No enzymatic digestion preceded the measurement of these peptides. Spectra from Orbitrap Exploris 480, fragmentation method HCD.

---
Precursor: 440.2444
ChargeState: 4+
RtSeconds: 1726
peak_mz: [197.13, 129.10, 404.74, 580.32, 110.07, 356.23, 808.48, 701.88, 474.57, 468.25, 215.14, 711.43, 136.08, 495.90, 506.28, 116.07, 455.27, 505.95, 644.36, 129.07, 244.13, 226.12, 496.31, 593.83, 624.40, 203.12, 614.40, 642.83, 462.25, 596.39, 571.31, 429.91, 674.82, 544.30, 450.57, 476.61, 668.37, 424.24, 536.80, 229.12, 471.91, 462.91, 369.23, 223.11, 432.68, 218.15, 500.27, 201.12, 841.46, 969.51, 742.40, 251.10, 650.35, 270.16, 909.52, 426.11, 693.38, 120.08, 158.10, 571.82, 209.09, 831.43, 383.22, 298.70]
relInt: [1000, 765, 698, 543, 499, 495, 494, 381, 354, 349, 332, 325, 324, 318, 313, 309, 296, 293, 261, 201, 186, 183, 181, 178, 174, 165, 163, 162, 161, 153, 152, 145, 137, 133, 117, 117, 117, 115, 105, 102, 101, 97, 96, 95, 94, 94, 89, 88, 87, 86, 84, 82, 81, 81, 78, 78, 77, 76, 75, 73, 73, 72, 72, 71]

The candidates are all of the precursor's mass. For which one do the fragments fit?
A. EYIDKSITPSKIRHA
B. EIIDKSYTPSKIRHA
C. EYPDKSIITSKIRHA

Option: B; peptide: EIIDKSYTPSKIRHA.

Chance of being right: 0.99
Peak labels:
* 383.22 = y3
* 624.40 = y5
* 711.43 = y6
* 808.48 = y7
* 404.74 = y7(2+)
* 270.16 = y7(3+)
* 909.52 = y8
* 455.27 = y8(2+)
* 536.80 = y9(2+)
* 580.32 = y10(2+)
* 644.36 = y11(2+)
* 429.91 = y11(3+)
* 701.88 = y12(2+)
* 468.25 = y12(3+)
* 505.95 = y13(3+)
* 571.31 = y10-18(2+)
* 668.37 = b6-18
* 831.43 = b7-18
* 215.14 = a2
* 201.12 = internal ID-28
* 223.11 = internal SY-28
* 229.12 = internal ID
* 244.13 = internal DK
* 251.10 = internal SY
* 110.07 = Imm-H
* 136.08 = Imm-Y
* 506.28 = y13(3+) iso1